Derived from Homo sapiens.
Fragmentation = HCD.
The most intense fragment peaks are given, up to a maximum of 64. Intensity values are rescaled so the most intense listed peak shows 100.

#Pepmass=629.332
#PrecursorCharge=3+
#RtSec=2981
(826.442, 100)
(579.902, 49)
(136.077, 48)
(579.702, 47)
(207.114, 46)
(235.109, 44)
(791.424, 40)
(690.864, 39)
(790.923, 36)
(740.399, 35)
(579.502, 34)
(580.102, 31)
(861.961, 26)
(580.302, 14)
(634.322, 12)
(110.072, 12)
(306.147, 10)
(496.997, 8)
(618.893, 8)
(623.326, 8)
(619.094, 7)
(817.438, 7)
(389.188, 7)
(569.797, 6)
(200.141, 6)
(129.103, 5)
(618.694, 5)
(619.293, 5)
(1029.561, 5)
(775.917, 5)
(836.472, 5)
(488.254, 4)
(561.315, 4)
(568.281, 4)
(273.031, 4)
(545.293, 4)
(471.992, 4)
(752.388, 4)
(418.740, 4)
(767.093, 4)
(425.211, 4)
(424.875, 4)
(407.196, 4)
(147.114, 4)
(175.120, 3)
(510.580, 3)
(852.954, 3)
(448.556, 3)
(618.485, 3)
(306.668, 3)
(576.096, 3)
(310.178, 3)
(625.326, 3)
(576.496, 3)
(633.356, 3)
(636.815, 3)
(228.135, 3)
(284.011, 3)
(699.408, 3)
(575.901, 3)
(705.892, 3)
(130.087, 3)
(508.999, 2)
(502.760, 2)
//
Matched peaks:
- y1, 175.12
- y4, 561.32
- y9^2+, 569.80
- y10^2+, 634.32
- y11^2+, 690.86
- y12^2+, 740.40
- y13^2+, 790.92
- y14^2+, 826.44
- y15^2+, 861.96
- b2, 235.11
- b3, 306.15
- b4, 407.20
- y14-H2O^2+, 817.44
- y15-H2O^2+, 852.95
- b4-H2O, 389.19
- b5-H2O, 488.25
- a2, 207.11
- parent-H2O^3+, 623.33
- Imm-Y, 136.08
- y13^2+ 13C, 791.42
Possible peptides:
* YAATVLESVYIDETRR	high, 99%
Calculated mass: 1884.9581 Da
Cleavages seen: 9 of 15
Organism: Homo sapiens
Measured neutral mass: 1884.974 Da